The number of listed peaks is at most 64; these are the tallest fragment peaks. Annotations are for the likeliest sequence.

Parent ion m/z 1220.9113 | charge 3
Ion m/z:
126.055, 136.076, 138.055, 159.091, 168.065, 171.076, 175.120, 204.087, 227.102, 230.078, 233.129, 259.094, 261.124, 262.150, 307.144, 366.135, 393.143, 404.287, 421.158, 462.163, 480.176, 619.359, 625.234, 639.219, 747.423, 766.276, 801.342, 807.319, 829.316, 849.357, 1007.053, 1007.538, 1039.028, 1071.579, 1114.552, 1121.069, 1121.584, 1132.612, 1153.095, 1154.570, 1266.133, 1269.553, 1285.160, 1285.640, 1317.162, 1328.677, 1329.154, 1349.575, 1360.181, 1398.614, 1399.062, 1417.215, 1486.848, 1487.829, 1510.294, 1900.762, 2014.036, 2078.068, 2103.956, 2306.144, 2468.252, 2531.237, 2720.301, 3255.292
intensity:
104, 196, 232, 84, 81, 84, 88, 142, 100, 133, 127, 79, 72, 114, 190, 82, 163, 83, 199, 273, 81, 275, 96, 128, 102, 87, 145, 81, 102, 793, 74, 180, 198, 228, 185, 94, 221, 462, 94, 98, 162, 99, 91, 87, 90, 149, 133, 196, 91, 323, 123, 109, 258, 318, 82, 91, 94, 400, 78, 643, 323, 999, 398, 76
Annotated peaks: 136.076 = imm(Y); 159.091 = imm(W); 175.120 = y1; 230.078 = b2; 262.150 = y2; 393.143 = b3; 462.163 = b4-H2O; 480.176 = b4; 619.359 = y5; 625.234 = b5-H2O; 747.423 = y6; 829.316 = b6; 1039.028 = y18 2+; 1132.612 = y10; 1153.095 = y20 2+; 1266.133 = y22 2+; 1360.181 = y24 2+; 2531.237 = y22
Putative IDs:
* NDYSYWLSTPEPMPM[Oxidation]SM[Oxidation]QPLKGQSIQPFISR (0.80)
* something unlisted (0.20)
Neutral mass: 3659.712 Da

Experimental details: Sample source (organism): Homo sapiens. Experimental condition: material: laser-microdissected glomeruli (FFPE kidney biopsy). Digestion protease: trypsin.